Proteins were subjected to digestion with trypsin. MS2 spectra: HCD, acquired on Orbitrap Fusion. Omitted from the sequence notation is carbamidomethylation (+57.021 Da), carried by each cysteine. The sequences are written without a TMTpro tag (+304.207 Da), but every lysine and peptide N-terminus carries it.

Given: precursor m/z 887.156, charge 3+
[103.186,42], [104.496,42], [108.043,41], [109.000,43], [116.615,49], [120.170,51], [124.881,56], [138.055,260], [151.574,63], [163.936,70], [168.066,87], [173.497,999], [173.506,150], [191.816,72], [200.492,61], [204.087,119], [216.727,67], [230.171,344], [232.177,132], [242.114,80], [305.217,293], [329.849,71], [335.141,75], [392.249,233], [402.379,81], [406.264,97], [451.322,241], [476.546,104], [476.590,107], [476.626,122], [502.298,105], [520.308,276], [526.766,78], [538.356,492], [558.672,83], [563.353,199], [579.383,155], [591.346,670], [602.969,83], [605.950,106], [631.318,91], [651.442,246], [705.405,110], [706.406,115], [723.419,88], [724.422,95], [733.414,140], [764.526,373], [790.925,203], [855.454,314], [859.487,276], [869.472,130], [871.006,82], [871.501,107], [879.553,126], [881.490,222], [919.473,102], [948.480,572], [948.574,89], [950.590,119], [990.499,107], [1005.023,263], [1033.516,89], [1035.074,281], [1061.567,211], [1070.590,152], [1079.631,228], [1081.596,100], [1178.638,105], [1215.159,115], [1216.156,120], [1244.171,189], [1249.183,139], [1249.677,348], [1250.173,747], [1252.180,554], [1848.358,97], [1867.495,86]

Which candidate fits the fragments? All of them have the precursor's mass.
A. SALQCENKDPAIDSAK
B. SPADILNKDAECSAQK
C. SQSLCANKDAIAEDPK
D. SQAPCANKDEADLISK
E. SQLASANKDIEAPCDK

The answer is D.

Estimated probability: 99%
Fragment annotation: 305.217 is whole tag | 392.249 is b1 | 451.322 is y1 | 502.298 is b2-H2O | 520.308 is b2 | 538.356 is y2 | 563.353 is a3 | 591.346 is b3 | 651.442 is y3 | 733.414 is b8 2+ | 764.526 is y4 | 790.925 is b9 2+ | 855.454 is b10 2+ | 871.006 is y10 2+ | 871.501 is y10 2+ isotope | 879.553 is y5 | 881.490 is prec-NH3 3+ | 919.473 is b6 | 948.480 is b12 2+ | 950.590 is y6 | 1005.023 is b13 2+ | 1033.516 is b7 | 1035.074 is y13 2+ | 1061.567 is b14 2+ | 1070.590 is y14 2+ | 1079.631 is y7